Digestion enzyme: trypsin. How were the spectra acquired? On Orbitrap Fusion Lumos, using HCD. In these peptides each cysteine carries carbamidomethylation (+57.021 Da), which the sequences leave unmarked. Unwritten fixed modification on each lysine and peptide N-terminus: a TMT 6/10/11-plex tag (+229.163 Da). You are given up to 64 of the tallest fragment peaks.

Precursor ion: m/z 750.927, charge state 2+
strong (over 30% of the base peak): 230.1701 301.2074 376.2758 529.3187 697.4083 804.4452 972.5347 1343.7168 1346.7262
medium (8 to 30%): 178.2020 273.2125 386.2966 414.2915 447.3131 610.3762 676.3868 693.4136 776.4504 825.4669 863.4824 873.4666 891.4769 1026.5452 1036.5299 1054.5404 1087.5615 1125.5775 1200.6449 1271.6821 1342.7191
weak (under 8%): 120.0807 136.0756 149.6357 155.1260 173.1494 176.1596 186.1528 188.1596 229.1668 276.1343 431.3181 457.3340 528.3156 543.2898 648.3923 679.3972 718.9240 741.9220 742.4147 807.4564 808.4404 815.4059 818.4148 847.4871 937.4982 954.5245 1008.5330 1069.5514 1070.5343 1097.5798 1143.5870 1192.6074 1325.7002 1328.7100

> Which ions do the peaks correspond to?
376.2758: y1
447.3131: y2
610.3762: y3
697.4083: y4
825.4669: y5
972.5347: y6
1087.5615: y7
1200.6449: y8
301.2074: b1
414.2915: b2
529.3187: b3
676.3868: b4
804.4452: b5
891.4769: b6
1054.5404: b7
1125.5775: b8
679.3972: y4-18
807.4564: y5-18
808.4404: y5-17
954.5245: y6-18
1069.5514: y7-18
1070.5343: y7-17
873.4666: b6-18
1036.5299: b7-18
273.2125: a1
386.2966: a2
648.3923: a4
776.4504: a5
863.4824: a6
1026.5452: a7
1097.5798: a8
741.9220: parent-18^2
742.4147: parent-17^2
276.1343: FQ internal
120.0807: imm. F
136.0756: imm. Y
230.1701: whole tag

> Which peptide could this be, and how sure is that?
ALDFQSYAK 99%

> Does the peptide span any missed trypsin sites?
None.